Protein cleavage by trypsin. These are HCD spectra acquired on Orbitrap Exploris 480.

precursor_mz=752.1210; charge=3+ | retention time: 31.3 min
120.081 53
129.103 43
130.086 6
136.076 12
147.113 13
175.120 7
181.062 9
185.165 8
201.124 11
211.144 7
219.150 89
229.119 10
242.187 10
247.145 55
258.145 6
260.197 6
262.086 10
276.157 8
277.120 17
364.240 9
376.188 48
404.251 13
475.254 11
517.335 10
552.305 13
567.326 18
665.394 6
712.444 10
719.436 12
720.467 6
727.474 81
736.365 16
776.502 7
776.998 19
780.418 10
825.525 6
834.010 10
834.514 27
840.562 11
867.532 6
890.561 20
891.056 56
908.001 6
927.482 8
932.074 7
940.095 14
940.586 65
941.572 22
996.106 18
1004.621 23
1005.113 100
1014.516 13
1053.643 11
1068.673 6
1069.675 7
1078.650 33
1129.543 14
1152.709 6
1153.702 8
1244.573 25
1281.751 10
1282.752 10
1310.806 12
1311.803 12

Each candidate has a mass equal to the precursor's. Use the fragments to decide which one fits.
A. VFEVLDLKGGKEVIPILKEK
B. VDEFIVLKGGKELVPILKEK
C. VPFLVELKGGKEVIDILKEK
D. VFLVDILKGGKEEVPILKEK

VFEVLDLKGGKEVIPILKEK, choice A. The matched b and y ions number 17 for A, 9 for B, 4 for C and 8 for D.

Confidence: very high, 99%
Annotated peaks: a2 at 219.15; y6 at 727.47; b2 at 247.15; immonium F at 120.08; b3 at 376.19; y1-H2O at 129.10; y18 2+ at 1004.62; y16 2+ at 890.56; y18-NH3 2+ at 996.11; int FE at 277.12; y17 2+ at 940.10; y3 at 404.25; y1 at 147.11; y12 iso1 at 1311.80; y12 at 1310.81; b4 at 475.25; y7 at 840.56; int EV-CO at 201.12; y4 at 517.34; int EV at 229.12; y15 2+ at 834.01; int LK at 242.19; y6 2+ at 364.24; y2 at 276.16; y9 iso1 at 1069.68; int IP at 211.14; y14 2+ at 776.50; y1-NH3 at 130.09; y9 at 1068.67; y2-H2O at 258.15